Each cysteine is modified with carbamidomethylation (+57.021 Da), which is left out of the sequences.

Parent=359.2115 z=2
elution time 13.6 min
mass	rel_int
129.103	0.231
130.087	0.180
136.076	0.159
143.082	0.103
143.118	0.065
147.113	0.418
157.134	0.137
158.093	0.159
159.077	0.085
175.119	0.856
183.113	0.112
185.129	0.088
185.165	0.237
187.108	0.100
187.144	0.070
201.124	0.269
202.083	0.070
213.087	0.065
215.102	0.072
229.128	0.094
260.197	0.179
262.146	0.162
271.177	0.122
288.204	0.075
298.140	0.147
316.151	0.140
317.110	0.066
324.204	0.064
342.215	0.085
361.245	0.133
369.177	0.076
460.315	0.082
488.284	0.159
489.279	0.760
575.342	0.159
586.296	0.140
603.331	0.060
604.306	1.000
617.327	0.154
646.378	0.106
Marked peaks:
- 147.113: y1
- 260.197: y2
- 361.245: y3
- 460.315: y4
- 575.342: y5
- 646.378: y6
- 143.082: b2
- 129.103: y1-H2O
- 130.087: y1-NH3
Top hit: AADVTIK
Est. probability: 99%
Other possibilities: none found
Elemental formula: C31H56N8O11 | Monoisotopic mass: 716.4069 Da | Explained intensity: 21% | Backbone bonds with an ion: 6 of 6 | Precursor neutral mass: 716.408 Da | Order taken from the database: none

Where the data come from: The analysed material came from Moorella thermoacetica ATCC 39073. Digestion was done with trypsin. Instrument and fragmentation method: Orbitrap Fusion Lumos, HCD.